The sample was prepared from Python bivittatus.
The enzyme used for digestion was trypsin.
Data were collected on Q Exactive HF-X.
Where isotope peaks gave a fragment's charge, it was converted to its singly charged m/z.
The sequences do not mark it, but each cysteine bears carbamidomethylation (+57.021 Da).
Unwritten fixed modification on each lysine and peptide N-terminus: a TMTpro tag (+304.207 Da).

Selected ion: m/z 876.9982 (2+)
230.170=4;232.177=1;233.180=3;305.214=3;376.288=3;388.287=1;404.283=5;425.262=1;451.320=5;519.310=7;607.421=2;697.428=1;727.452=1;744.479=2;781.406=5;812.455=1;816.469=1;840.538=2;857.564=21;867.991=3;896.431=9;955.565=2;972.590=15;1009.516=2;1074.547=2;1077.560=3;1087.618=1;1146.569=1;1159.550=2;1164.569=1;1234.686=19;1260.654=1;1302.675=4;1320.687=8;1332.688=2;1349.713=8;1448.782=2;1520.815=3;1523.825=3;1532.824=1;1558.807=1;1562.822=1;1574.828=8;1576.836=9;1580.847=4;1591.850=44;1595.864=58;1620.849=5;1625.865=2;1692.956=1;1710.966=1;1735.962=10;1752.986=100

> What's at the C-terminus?
That is lysine (K).

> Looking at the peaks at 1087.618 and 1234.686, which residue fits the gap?
The interval measures 147.068 and matches phenylalanine (F), residue mass 147.068.

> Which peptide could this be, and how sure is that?
1. VDFDDIHRK, 0.99

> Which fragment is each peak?
  451.32 y1
  607.42 y2
  744.48 y3
  857.56 y4
  972.59 y5
  1087.62 y6
  1234.69 y7
  1349.71 y8
  404.28 b1
  519.31 b2
  781.41 b4
  896.43 b5
  1009.52 b6
  1146.57 b7
  1302.68 b8
  727.45 y3-NH3
  840.54 y4-NH3
  955.57 y5-NH3
  1332.69 y8-NH3
  376.29 a1
  867.99 precursor-H2O(2+)
  1752.99 precursor
  305.21 whole tag